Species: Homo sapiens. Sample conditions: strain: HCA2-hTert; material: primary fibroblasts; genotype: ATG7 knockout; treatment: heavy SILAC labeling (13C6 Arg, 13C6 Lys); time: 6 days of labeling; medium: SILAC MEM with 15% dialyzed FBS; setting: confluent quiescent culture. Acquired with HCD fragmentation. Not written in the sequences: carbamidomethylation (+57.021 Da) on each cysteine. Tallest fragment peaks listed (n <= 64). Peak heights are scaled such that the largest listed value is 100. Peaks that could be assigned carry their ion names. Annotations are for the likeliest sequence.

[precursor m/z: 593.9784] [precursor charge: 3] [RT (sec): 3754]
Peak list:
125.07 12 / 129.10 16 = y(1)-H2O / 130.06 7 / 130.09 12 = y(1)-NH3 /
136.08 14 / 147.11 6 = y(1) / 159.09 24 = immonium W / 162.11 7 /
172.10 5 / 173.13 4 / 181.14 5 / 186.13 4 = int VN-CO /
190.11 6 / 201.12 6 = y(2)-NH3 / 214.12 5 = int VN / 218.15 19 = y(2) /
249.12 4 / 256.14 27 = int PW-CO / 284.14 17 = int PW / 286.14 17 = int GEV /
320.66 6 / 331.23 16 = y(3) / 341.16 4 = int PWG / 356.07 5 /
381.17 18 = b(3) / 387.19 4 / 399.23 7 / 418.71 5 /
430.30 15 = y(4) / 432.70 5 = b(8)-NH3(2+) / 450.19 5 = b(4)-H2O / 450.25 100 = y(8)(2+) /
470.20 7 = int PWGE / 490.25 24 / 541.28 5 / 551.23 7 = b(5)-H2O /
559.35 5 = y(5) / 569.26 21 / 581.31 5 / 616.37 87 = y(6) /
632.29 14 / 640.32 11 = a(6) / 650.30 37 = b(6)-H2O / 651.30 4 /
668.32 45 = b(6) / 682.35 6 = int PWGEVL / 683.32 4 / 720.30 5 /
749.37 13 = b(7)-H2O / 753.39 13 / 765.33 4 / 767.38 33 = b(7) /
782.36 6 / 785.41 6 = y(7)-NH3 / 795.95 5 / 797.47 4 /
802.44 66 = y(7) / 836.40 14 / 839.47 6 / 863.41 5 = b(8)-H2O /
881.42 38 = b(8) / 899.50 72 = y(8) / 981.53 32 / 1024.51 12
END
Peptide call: WGHSTVVNPWGEVLAK, secure
Modified residues: none
Theoretical neutral mass: 1778.9104 Da
Mass error: +1.7 ppm
Share of listed intensity explained: 74%
Source protein: Omega-amidase NIT2 (NIT2, Q9NQR4)
Location: 219-234
Taxon: Homo sapiens
Precursor neutral mass: 1778.913 Da
Residues the ladder does not order: W1-H3, S4-V6